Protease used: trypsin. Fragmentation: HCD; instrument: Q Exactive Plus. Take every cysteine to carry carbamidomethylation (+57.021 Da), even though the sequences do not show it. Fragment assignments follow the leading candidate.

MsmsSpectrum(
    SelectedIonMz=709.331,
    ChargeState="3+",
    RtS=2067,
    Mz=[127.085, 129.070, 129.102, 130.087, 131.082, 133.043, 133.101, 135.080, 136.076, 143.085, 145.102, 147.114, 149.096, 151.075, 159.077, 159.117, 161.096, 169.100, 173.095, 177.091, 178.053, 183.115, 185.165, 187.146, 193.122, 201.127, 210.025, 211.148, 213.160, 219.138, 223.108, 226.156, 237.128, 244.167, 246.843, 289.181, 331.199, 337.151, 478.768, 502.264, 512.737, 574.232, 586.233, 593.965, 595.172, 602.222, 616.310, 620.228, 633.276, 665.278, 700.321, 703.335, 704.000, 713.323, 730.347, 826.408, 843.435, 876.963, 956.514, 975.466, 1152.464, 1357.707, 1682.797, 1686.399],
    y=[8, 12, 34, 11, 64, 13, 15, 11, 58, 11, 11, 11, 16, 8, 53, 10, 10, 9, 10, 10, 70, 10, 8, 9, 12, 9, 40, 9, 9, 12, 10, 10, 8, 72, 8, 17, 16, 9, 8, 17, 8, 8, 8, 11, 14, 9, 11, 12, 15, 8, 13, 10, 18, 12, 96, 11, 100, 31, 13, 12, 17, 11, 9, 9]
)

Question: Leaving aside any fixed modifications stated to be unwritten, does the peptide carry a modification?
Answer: No, none.

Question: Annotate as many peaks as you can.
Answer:
147.11  y1 +K
244.17  y2 +P
331.20  y3 +S
502.26  y5 +GN
616.31  y6 +N
730.35  y7 +N
843.44  y8 +L
956.51  y9 +L
478.77  y9^2
826.41  y15^2
159.08  b2 +SA
129.10  y1-H2O
130.09  y1-NH3
226.16  y2-H2O
713.32  y7-NH3
975.47  y19-H2O^2
620.23  b7-H2O
1152.46  b12-H2O
131.08  a2
703.34  parent-H2O^3
133.04  immonium C(cam)
136.08  immonium Y

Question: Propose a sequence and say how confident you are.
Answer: SADGGSYICTGTLLNNGNSPK
Estimated probability: 99%

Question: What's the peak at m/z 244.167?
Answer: You are looking at y2 at m/z 244.167, which corresponds to the last 2 residues (PK), charge 1+.

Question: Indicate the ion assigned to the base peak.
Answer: The peak at m/z 843.435 comes from y8, that is, the last 8 residues (LNNGNSPK), charge 1+.

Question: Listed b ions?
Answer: b2.